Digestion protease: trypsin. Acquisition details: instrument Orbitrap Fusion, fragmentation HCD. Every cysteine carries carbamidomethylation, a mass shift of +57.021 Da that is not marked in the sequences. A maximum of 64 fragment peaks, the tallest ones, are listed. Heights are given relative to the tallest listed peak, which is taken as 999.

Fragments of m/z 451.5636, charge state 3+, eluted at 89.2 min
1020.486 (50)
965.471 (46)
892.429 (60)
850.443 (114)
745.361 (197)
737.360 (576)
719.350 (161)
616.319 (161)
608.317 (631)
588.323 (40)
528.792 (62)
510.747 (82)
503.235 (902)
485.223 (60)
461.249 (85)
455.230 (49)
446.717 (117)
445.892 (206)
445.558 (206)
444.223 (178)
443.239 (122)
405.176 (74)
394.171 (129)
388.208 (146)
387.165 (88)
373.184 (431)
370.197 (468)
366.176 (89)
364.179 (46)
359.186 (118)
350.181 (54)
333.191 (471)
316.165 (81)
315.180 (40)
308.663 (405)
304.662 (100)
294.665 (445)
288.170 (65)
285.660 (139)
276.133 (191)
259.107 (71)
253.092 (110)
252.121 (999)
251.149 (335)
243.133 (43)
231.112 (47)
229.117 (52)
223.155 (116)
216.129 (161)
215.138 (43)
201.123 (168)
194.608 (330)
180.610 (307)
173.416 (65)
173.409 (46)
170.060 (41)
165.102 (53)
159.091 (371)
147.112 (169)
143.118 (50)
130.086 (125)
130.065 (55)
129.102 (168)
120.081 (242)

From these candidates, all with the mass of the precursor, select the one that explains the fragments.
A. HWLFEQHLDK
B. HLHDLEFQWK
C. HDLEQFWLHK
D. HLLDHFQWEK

B
How many b and y ions does each candidate match? 2 for A, 21 for B, 4 for C and 6 for D.

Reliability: 99%
Peak identities: immonium F = 120.081 | y1-H2O = 129.102 | y1-NH3 = 130.086 | y1 = 147.112 | immonium W = 159.091 | b3++ = 194.608 | int DL-CO = 201.123 | int LE-CO = 215.138 | a2 = 223.155 | int DL = 229.117 | int LE = 243.133 | b2 = 251.149 | b4++ = 252.121 | int HD = 253.092 | int FQ = 276.133 | y4++ = 304.662 | b5++ = 308.663 | y2-H2O = 315.180 | y2-NH3 = 316.165 | y2 = 333.191 | b6-H2O++ = 364.179 | int LHD = 366.176 | b3-H2O = 370.197 | b6++ = 373.184 | int EFQ-H2O = 387.165 | b3 = 388.208 | int EFQ = 405.176 | y3-H2O = 443.239 | y3-NH3 = 444.223 | precursor-H2O+++ = 445.558 | precursor-H2O+++ 13C = 445.892 | b7++ = 446.717 | y3 = 461.249 | b4-H2O = 485.223 | b4 = 503.235 | b8++ = 510.747 | a5 = 588.323 | y4 = 608.317 | b5 = 616.319 | y5-H2O = 719.350 | y5 = 737.360 | b6 = 745.361 | y6 = 850.443 | b7 = 892.429 | y7 = 965.471 | b8 = 1020.486